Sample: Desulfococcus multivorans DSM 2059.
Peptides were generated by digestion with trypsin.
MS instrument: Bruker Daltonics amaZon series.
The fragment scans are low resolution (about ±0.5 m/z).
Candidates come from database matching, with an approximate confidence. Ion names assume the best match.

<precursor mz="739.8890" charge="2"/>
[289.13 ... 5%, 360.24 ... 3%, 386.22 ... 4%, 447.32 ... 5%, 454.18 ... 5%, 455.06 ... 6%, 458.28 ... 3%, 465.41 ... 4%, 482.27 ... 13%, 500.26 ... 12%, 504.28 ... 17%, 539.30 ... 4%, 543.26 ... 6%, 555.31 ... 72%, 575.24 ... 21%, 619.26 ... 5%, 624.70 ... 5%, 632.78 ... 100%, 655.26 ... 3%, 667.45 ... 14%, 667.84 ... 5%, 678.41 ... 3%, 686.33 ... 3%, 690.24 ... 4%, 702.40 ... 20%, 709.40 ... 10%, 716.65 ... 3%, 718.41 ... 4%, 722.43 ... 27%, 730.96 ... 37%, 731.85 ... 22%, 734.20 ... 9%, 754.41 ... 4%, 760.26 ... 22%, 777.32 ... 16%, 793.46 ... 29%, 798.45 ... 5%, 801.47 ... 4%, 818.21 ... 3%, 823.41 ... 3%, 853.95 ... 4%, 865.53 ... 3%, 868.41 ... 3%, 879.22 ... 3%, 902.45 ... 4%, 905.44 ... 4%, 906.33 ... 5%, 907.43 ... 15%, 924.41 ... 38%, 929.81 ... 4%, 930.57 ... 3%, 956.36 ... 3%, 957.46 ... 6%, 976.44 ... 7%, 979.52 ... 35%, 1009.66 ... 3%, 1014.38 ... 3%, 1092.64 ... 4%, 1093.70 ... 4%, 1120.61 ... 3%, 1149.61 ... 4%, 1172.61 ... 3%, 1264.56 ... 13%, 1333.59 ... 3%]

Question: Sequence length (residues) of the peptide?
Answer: Its length is 13 residues.

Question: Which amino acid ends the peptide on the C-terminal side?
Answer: R, that is, arginine.

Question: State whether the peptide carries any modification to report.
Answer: No, none to report.

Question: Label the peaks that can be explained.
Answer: 458.28 -> y(4) | 555.31 -> y(5) | 702.40 -> y(6) | 801.47 -> y(7) | 1093.70 -> y(9) | 386.22 -> b(4) | 678.41 -> b(6) | 777.32 -> b(7) | 924.41 -> b(8) | 760.26 -> b(7)-NH3 | 906.33 -> b(8)-H2O | 907.43 -> b(8)-NH3 | 730.96 -> precursor-H2O^2

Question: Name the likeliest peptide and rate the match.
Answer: VATNYEVFPPSVR
Match probability: 0.99
Other contenders: none